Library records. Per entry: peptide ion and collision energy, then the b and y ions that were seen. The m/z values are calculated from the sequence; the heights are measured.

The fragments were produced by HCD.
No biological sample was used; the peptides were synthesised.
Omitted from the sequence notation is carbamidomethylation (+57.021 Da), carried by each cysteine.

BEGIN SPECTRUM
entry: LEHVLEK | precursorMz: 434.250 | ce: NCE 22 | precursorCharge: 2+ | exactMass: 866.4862
mz;Int.;label
147.113;230;y1
240.134;12;b4 2+
243.134;450;b2
276.155;58;y2
313.187;750;y5 2+
377.708;149;y6 2+
380.193;170;b3
389.239;130;y3
479.261;168;b4
488.308;181;y4
592.345;106;b5
625.367;1000;y5
721.388;232;b6
754.409;258;y6
END SPECTRUM

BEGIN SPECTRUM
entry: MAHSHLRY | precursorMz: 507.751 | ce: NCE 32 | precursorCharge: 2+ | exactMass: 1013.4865
mz;Int.;label
182.081;158;y1
338.182;114;y2
340.144;276;b3
406.712;888;y6 2+
417.214;69;b7 2+
442.230;238;y7 2+
451.266;99;y3
588.325;398;y4
675.357;1000;y5
812.416;297;y6
883.453;126;y7
END SPECTRUM

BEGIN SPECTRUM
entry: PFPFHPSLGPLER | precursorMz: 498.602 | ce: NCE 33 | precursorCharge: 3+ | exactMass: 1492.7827
mz;Int.;label
175.119;80;y1
245.128;262;b2
257.653;19;y4 2+
286.164;7;y5 2+
304.162;7;y2
313.658;23;b5 2+
342.181;18;b3
342.706;4;y6 2+
405.700;17;b7 2+
434.748;213;y8 2+
489.250;41;b4
490.753;7;b9 2+
503.277;312;y9 2+
514.298;83;y4
539.279;4;b10 2+
571.320;215;y5
576.812;33;y10 2+
625.338;471;y11 2+
684.404;139;y6
698.872;163;y12 2+
771.436;192;y7
868.489;1000;y8
1005.548;48;y9
1152.616;20;y10
END SPECTRUM

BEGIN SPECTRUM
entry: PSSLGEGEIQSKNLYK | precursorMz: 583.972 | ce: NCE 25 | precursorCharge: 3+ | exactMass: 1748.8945
mz;Int.;label
147.113;162;y1
185.092;357;b2
272.124;117;b3
310.176;103;y2
376.719;25;y6 2+
385.208;105;b4
423.260;21;y3
440.748;60;y7 2+
442.230;13;b5
497.290;261;y8 2+
537.303;55;y4
561.811;33;y9 2+
571.272;86;b6
590.322;195;y10 2+
607.307;18;b12 2+
628.294;31;b7
654.843;101;y11 2+
664.328;75;b13 2+
683.354;760;y12 2+
720.870;80;b14 2+
739.896;284;y13 2+
752.430;165;y6
757.336;208;b8
783.412;987;y14 2+
802.402;36;b15 2+
826.928;1000;y15 2+
870.420;56;b9
880.489;133;y7
993.573;39;y8
998.479;25;b10
1179.637;27;y10
1365.701;15;y12
END SPECTRUM

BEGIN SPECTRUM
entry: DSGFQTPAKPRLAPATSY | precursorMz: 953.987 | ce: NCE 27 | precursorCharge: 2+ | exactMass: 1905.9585
mz;Int.;label
182.081;29;y1
203.066;19;b2
260.088;104;b3
269.113;70;y2
370.161;63;y3
407.156;293;b4
441.198;7;y4
535.215;222;b5
538.251;521;y5
587.833;11;y11 2+
609.288;86;y6
636.262;446;b6
636.359;142;y12 2+
685.365;78;b13 2+
686.883;236;y13 2+
733.315;12;b7
750.912;157;y14 2+
769.410;177;b15 2+
804.352;58;b8
819.934;290;b16 2+
824.446;125;y15 2+
852.957;234;y16 2+
863.450;256;b17 2+
878.473;29;y8
896.473;697;y17 2+
932.447;126;b9
975.526;879;y9
1029.500;11;b10
1103.621;127;y10
1174.658;70;y11
1185.601;16;b11
1271.711;1000;y12
1298.685;22;b12
1369.722;107;b13
1372.758;107;y13
END SPECTRUM

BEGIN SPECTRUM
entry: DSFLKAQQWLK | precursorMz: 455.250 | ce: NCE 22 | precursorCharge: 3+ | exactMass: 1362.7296
mz;Int.;label
147.113;28;y1
203.066;180;b2
260.197;11;y2
350.135;22;b3
446.276;28;y3
451.266;179;y7 2+
463.219;4;b4
507.808;632;y8 2+
574.335;28;y4
581.343;1000;y9 2+
624.859;93;y10 2+
662.351;3;b6
702.393;17;y5
773.430;73;y6
901.525;25;y7
END SPECTRUM

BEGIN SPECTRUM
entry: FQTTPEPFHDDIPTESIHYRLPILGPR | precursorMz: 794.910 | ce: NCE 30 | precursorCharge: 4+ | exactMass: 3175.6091
mz;Int.;label
165.100;781;y3 2+
175.119;38;y1
276.134;1000;b2
377.182;143;b3
542.835;23;y9 2+
583.665;171;y15 3+
611.364;31;y10 2+
711.422;152;y12 2+
743.731;261;y19 3+
775.944;43;y13 2+
792.753;34;y20 3+
825.104;813;y21 3+
874.994;947;y15 2+
900.470;932;y23 3+
931.536;274;y16 2+
934.152;267;y24 3+
967.835;488;y25 3+
969.156;261;b25 3+
989.049;275;y17 2+
1046.563;363;y18 2+
1115.092;187;y19 2+
1188.627;41;y20 2+
1237.153;226;y21 2+
END SPECTRUM

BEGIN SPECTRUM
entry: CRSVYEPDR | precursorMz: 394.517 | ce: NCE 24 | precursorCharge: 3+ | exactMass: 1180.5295
mz;Int.;label
175.119;202;y1
194.103;211;y3 2+
202.589;7;b3 2+
252.123;17;b4 2+
290.146;71;y2
317.139;17;b2
333.655;19;b5 2+
340.156;12;y5 2+
387.199;1000;y3
398.176;23;b6 2+
404.171;100;b3
503.239;761;b4
511.257;13;y8 2+
516.241;227;y4
666.303;480;b5
679.305;106;y5
795.345;98;b6
END SPECTRUM